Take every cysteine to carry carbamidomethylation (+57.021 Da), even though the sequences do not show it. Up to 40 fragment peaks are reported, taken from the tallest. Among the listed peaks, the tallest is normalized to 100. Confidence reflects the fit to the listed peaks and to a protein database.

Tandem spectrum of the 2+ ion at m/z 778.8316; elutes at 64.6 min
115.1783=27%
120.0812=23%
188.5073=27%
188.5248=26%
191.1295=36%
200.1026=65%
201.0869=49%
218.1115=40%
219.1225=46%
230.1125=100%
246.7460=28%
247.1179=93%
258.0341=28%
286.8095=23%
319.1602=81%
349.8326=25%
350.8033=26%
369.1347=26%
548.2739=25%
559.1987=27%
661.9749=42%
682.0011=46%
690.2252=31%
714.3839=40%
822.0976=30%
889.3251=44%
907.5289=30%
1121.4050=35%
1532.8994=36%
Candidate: ADQEDMAQYSVTQA (90%)
Elemental formula: C63H97N17O27S | Monoisotopic mass: 1555.6461 Da | Precursor error: +1.7 ppm | Share of listed intensity explained: 30% | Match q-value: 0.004
Peak assignments:
* 319.1602 = y3+
* 200.1026 = y2-H2O+
* 201.0869 = y2-NH3+
* 889.3251 = b8+
* 218.1115 = y2+
* 1121.4050 = b10-H2O+
* 559.1987 = b5+

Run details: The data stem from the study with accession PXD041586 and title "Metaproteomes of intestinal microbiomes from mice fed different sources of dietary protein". The sample: strain: C57BL/6J; material: feces; treatment: 20% casein protein diet. The sample was digested using trypsin. MS2 spectra: HCD, acquired on Q Exactive HF.